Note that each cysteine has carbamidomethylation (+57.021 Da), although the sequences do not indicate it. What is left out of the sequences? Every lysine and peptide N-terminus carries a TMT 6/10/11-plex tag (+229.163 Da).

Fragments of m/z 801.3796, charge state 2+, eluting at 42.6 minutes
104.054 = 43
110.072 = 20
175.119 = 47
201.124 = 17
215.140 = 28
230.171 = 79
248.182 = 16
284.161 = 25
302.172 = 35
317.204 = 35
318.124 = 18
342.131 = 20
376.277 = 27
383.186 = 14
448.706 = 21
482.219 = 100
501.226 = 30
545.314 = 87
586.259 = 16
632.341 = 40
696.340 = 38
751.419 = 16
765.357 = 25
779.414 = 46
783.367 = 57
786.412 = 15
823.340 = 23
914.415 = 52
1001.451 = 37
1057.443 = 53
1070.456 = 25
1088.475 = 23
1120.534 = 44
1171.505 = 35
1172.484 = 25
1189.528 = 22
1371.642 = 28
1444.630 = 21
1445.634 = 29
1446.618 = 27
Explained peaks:
175.119 → y(1) +R
482.219 → y(3) +FC
823.340 → y(6) +PED
1057.443 → y(8) +SF
317.204 → b(1) +S
545.314 → b(3) +LD
632.341 → b(4) +S
779.414 → b(5) +F
1120.534 → b(8) +PED
318.124 → y(2)-NH3
751.419 → a(5)
342.131 → internal PED
230.171 → whole tag
Suggested sequence: SLDSFPEDFCR (near certain, 99%)
Bonds covered: 6 of 10
Protein match: N-terminal kinase-like protein (Scyl1, Q5M9F8)
Position in protein: 300-310
Precursor neutral mass: 1600.745 Da

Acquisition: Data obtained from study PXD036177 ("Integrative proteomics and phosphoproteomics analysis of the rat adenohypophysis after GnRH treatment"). The sample analysed here came from Rattus norvegicus. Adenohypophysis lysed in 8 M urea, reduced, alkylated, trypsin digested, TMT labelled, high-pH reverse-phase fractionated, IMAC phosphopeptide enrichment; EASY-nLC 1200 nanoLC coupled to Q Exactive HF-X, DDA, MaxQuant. Sample conditions: material: adenohypophysis; multiplexed conditions: negative control and GnRH (gonadorelin) treated. Protein digestion was performed with trypsin. Note that fragmentation was by HCD.